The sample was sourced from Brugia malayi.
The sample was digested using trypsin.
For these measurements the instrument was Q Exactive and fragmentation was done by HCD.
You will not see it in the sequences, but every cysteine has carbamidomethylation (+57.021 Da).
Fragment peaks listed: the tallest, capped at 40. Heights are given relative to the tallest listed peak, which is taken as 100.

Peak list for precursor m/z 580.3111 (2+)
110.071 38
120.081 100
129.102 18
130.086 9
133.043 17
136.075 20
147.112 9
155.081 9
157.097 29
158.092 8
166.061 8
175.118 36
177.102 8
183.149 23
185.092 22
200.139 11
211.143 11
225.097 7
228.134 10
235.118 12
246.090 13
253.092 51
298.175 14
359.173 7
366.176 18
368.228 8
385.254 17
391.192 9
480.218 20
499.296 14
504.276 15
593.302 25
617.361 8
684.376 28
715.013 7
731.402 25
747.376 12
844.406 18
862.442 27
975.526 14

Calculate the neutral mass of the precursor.
Mass (neutral) 1158.608 Da, computed as (m/z − 1.00728) × 2.

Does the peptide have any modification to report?
No.

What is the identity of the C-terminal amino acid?
Residue: arginine (R).

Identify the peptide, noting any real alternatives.
1) SPLMNILSER | 99%

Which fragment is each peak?
175.118 -> y1, 391.192 -> y3, 504.276 -> y4, 617.361 -> y5, 731.402 -> y6, 862.442 -> y7, 975.526 -> y8, 185.092 -> b2, 298.175 -> b3, 158.092 -> y1-NH3, 157.097 -> a2, 359.173 -> LMN internal
Further peaks fit a co-eluting peptide: DHINLPGFCGQNPLR, charge 3, m/z 579.96; its peaks: 253.092 -> b2, 366.176 -> b3, 385.254 -> y3, 480.218 -> b4, 499.296 -> y4, 593.302 -> b5, 684.376 -> y6, 747.376 -> b7, 844.406 -> y7